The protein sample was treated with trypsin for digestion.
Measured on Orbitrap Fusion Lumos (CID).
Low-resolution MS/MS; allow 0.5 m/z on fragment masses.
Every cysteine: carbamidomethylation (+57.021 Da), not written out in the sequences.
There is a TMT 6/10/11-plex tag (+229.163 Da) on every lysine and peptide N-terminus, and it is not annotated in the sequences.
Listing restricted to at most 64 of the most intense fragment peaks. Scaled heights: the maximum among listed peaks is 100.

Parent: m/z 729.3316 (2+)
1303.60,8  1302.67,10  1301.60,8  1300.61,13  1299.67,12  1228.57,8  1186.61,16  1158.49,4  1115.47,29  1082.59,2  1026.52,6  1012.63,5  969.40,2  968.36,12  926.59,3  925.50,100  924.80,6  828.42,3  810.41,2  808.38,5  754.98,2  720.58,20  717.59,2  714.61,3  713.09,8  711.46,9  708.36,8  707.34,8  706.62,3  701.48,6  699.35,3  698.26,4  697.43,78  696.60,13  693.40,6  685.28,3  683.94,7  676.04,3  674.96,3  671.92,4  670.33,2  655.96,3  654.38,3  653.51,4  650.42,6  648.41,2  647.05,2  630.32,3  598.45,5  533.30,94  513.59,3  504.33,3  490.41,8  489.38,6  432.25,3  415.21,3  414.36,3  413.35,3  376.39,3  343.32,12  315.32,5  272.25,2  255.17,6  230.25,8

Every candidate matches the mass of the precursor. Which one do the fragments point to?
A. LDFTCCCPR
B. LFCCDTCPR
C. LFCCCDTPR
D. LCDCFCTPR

The answer is B.

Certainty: 99%
Marked peaks:
y2-NH3	255.17
y2	272.25
a1	315.32
b1	343.32
y3	432.25
b2	490.41
y4	533.30
y5-H2O	630.32
y5	648.41
b3	650.42
precursor-H2O^2+	720.58
y6	808.38
b4	810.41
b5	925.50
b5 isotope	926.59
y7	968.36
y7 isotope	969.40
b6	1026.52
y8	1115.47
b7	1186.61